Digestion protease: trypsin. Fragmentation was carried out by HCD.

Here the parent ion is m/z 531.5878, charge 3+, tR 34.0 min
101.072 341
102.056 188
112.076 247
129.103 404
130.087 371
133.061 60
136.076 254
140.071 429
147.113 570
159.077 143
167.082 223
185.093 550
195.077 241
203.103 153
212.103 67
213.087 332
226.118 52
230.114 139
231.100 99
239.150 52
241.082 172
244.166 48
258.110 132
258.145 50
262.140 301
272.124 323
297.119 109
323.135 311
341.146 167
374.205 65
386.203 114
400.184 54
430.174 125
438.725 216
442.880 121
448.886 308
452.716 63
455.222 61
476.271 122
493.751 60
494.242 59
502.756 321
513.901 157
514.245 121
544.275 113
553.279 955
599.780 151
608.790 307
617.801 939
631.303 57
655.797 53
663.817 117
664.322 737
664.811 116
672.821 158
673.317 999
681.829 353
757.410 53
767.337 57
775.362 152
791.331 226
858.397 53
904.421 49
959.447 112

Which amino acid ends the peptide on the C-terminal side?
K = lysine.

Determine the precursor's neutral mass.
It is 1591.742 Da, since (m/z − 1.00728) × 3 gives that value.

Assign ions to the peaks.
mz,ion
673.32,y11-NH3(2+)
553.28,y9(2+)
617.80,y10(2+)
147.11,y1
129.10,y1-H2O
130.09,y1-NH3
681.83,y11(2+)
101.07,imm Q
213.09,b2-H2O
502.76,y8(2+)
608.79,y10-H2O(2+)
262.14,y2
438.73,y7(2+)
102.06,a1
341.15,b3-H2O
672.82,y11-H2O(2+)
203.10,a2
230.11,int(TQ)
258.11,int(QE)
476.27,y4
544.28,y9-H2O(2+)
231.10,b2
212.10,int(TQ-H2O)
374.21,y6(2+)
493.75,y8-H2O(2+)
494.24,y8-NH3(2+)

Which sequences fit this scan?
ETQETQERDTLN[Deamidated]K (confident, 99%)

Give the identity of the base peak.
Assignment for m/z 673.317: y11-NH3(2+), i.e. the last 11 residues (QETQERDTLNK), charge 2+ after loss of ammonia.